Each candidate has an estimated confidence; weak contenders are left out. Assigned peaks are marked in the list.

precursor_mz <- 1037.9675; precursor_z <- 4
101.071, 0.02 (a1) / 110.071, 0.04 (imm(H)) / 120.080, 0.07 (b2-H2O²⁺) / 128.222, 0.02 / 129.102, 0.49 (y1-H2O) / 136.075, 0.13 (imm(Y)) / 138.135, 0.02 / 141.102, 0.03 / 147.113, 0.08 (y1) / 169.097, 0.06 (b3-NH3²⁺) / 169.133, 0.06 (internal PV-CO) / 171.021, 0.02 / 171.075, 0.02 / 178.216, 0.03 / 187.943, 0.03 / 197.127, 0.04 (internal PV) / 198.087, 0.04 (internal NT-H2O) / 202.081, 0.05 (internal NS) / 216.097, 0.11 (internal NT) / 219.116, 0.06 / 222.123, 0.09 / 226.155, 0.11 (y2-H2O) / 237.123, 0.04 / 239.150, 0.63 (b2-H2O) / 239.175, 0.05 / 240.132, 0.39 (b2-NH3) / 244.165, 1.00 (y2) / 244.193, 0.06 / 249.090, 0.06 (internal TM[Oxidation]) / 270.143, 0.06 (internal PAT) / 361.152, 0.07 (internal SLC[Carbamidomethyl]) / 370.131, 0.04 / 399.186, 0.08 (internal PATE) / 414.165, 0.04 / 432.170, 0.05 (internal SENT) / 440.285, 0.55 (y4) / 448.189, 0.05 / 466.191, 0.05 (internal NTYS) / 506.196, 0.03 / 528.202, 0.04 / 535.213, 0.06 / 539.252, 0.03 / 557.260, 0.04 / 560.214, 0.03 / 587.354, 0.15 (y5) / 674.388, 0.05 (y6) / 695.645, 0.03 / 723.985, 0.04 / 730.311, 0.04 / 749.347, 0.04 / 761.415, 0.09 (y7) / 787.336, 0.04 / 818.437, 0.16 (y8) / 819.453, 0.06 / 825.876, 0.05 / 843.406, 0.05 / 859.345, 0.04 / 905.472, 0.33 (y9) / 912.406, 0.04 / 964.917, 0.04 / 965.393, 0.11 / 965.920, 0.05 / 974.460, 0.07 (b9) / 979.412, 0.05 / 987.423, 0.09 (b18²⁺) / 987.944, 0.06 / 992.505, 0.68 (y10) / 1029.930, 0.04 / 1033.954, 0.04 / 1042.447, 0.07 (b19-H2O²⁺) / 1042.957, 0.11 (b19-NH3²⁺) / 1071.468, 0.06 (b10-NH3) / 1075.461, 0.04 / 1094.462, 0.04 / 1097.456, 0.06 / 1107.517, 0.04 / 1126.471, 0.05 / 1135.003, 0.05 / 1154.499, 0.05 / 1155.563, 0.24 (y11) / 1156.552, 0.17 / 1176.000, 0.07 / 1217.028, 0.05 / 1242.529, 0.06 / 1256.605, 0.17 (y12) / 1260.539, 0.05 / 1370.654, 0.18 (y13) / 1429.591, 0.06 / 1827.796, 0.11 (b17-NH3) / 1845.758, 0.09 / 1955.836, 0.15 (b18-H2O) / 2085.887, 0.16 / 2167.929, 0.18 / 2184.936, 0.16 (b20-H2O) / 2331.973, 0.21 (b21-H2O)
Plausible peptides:
1) QKPATETSMNTASHSLC[Carbamidomethyl]EQTM[Oxidation]VNSENTYSSGSSFPVPK (90%)
PTMs: carbamidomethylation on C17 and oxidation on M21
Formula: C171H270N48O66S3
Monoisotopic mass: 4147.8409 Da
Precursor mass error: +0.0 ppm
Matched intensity: 72%
Cleavages seen: 14 of 37
Order taken from the database: Q1-M9, N10-E18, Q19-E25, P35-V36

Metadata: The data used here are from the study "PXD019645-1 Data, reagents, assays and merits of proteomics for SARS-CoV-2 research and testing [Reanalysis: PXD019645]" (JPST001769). Digested with trypsin. Data were collected on Orbitrap Fusion Lumos.